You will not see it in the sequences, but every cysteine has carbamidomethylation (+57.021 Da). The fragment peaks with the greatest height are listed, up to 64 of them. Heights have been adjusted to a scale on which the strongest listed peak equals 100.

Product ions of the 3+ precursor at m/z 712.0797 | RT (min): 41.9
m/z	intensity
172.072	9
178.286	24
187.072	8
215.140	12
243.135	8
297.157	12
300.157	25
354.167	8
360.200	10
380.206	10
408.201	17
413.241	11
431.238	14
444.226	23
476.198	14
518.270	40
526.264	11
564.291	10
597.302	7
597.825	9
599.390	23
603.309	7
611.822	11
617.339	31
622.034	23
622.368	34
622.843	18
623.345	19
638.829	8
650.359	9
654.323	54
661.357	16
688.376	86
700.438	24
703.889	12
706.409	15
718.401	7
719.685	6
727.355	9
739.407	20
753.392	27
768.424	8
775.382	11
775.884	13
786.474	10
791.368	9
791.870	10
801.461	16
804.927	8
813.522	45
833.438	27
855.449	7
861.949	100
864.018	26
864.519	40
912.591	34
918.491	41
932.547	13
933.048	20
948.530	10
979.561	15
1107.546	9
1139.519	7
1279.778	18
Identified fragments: 599.390 y5, 700.438 y6 +T, 813.522 y7 +L, 912.591 y8 +V, 1279.778 y12, 864.018 y16++, 932.547 y17++ +H, 622.034 y17+++, 172.072 b2 +GN, 408.201 b4 +VH, 564.291 b6 +GV, 727.355 b7 +Y, 855.449 b8 +K, 611.822 b12++, 661.357 b13++ +V, 768.424 b15++ +LT, 603.309 b12-NH3++, 380.206 a4, 706.409 precursor-NH3+++, 300.157 TPT internal, 413.241 LTPT internal, 622.368 y17+++ isotope, 864.519 y16++ isotope, 933.048 y17++ isotope
Top candidate: GNVHGVYKPGNVVLTPTILR (prob. 99%)
PTMs: none
Calculated monoisotopic mass: 2133.2059 Da
Precursor error: +5.3 ppm
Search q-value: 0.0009
Taxon: Escherichia coli
Observed mass: 2133.217 Da
Residues the ladder does not order: G1-N2, G5-V6, P9-V12, P16-R20

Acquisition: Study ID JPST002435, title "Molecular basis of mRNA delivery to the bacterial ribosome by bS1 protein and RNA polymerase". The material is from Escherichia coli. Sample conditions: fraction: peptide SEC fraction 8. The peptides result from digestion with trypsin. MS instrument: Orbitrap Fusion Lumos | fragmentation: HCD.